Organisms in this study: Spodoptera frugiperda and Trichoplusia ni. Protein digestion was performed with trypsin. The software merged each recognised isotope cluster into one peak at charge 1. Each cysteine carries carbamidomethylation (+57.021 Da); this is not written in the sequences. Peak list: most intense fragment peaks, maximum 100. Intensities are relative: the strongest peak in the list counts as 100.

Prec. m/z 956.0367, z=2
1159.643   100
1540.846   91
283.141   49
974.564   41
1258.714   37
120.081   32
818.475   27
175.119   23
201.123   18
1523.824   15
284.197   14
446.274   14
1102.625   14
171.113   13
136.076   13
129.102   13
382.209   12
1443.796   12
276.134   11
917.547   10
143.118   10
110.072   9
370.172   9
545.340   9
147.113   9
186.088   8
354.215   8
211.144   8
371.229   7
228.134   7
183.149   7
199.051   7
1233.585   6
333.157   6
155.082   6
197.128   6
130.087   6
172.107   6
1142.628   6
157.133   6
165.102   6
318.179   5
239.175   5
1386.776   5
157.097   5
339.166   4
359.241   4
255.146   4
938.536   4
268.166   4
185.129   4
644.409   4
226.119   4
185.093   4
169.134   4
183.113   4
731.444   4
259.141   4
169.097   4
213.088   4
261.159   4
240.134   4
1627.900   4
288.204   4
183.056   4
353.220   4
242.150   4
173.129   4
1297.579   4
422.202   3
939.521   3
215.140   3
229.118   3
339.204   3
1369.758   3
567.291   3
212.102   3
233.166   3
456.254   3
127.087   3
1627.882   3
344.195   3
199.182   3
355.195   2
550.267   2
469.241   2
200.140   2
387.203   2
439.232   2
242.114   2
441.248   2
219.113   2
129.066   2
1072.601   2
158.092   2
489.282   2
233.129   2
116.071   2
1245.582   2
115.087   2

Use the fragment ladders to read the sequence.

The precursor at m/z 956.0367, charge 2+, has a neutral mass of 1910.059 Da.

y series, C-terminal residue first, counted from water plus a proton (19.018):
y1 175.119: +156.101 = R
y2 288.204: +113.085 = L/I
y3 359.241: +71.037 = A
y4 446.274: +87.033 = S
y5 545.340: +99.066 = V
y6 644.409: +99.069 = V
y7 731.444: +87.035 = S
y8 818.475: +87.031 = S
y9 917.547: +99.072 = V
y10 974.564: +57.017 = G
y11 1102.625: +128.061 = Q
y12 1159.643: +57.018 = G
y13 1258.714: +99.071 = V
y14 1386.776: +128.062 = Q
y15 1443.796: +57.020 = G
y16 1540.846: +97.050 = P
y17 1627.882: +87.036 = S
Gap from the last y ion to MH+: 283.18 = a stretch of undetermined residues

The b-ion series, read from the N-terminus, with a start of 1.007 (one proton):
b2 171.113: +170.106 = a gap that fits A + V, or G + L/I (order open)
b3 284.197: +113.084 = L/I
b4 371.229: +87.032 = S

What the steps support is [170.106 Da]LSPGQVGQGVSSVVSALR; they leave the rest open. L is written for L/I.

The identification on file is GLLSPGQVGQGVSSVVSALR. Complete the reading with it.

GL accounts for the 170.106 gap (calc. 170.106).
Total: 1910.059 Da calculated, 1910.059 Da from the precursor.

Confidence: very strong
Matched peaks:
- 1159.643: y12
- 1540.846: y16
- 283.141: int. PGQ
- 974.564: y10
- 1258.714: y13
- 818.475: y8
- 175.119: y1
- 201.123: int. LS
- 1523.824: y16-NH3
- 284.197: b3
- 446.274: y4
- 1102.625: y11
- 171.113: b2
- 129.102: int. VG-CO
- 382.209: int. PGQV
- 1443.796: y15
- 917.547: y9
- 143.118: a2
- 370.172: int. SPGQ
- 545.340: y5
- 186.088: int. GQ
- 371.229: b4
- 228.134: int. QV
- 155.082: int. PG
- 1142.628: y12-NH3
- 157.133: int. AL-CO
- 1386.776: y14
- 157.097: int. VG
- 359.241: y3
- 185.129: int. AL
- 644.409: y6
- 185.093: int. SP
- 183.113: int. LS-H2O
- 731.444: y7
- 288.204: y2
- 353.220: b4-H2O
- 173.129: int. LS-CO
- 1369.758: y14-NH3
- 567.291: int. PGQVGQ
- 127.087: int. PG-CO
- 1627.882: y17
- 200.140: int. QV-CO
- 439.232: int. PGQVG
- 242.114: int. SPG
- 158.092: y1-NH3